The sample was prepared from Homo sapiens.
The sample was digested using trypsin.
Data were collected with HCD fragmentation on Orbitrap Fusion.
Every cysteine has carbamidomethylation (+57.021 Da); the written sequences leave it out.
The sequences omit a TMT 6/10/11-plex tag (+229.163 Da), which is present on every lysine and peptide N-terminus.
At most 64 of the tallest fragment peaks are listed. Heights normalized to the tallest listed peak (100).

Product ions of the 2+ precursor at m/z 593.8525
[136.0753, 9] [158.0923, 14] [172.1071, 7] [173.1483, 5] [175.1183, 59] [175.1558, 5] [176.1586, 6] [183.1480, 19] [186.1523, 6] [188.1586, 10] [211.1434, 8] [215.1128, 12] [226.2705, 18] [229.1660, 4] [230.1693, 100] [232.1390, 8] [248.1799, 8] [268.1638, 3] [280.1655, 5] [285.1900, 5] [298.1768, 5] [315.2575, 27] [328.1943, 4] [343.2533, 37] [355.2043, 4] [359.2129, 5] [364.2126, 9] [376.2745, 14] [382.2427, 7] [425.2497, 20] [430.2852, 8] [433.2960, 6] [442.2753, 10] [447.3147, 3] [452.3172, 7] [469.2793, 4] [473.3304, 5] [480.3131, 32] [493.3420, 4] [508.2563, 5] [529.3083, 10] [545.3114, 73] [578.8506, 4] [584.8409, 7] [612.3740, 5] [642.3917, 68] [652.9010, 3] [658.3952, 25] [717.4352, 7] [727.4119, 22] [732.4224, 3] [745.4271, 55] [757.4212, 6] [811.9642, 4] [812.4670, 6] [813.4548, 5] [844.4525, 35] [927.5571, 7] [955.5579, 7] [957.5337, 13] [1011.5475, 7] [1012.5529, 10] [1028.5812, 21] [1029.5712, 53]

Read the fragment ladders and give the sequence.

Precursor (2+) at m/z 593.8525: neutral mass 1185.690 Da.

y series, C-terminal residue first, counted from water plus a proton (19.018):
y1 175.1183: +156.1005 = R
y2 232.1390: +57.0207 = G
y4 442.2753: +210.1363 = a gap, perhaps L/I + P
y5 529.3083: +87.0330 = S
y6 642.3917: +113.0834 = L/I
y7 757.4212: +115.0295 = D
y8 844.4525: +87.0313 = S
Last y ion to MH+: 342.25 = L/I with the terminal +229.16

Beginning at a proton (1.007), read the b ions from the N-terminus:
b1 343.2533: +342.2460 = L/I with the terminal +229.16
b2 430.2852: +87.0319 = S
b3 545.3114: +115.0262 = D
b4 658.3952: +113.0838 = L/I
b5 745.4271: +87.0319 = S
b7 955.5579: +210.1308 = a gap, perhaps L/I + P
Delta mass, final b ion to full peptide (MH+ minus water): 213.13 = a gap, perhaps G + R, or N + V

Reading, N- to C-terminus: LSDLS[gap 210.1308]GR (unresolved stretches are given as masses). Mass does not tell L from I, so L stands for either.

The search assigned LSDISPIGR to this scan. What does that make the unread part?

210.1308 Da is PI, whose residues add up to 210.137.
Whole peptide: calculated 1185.692 Da, measured 1185.690.

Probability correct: 99%
Fragment ions:
whole tag 230.1693
b3 545.3114
y6 642.3917
y1 175.1183
b5 745.4271
b1 343.2533
y8 844.4525
a1 315.2575
b4 658.3952
b5-H2O 727.4119
y4-NH3 425.2497
internal PI-CO 183.1480
y1-NH3 158.0923
y2-NH3 215.1128
y4 442.2753
y5 529.3083
internal PI 211.1434
y2 232.1390
b2 430.2852
parent-H2O++ 584.8409
a5 717.4352
b7 955.5579
y7 757.4212
internal ISP-H2O 280.1655
internal ISP 298.1768
y3-NH3 328.1943
internal PIG 268.1638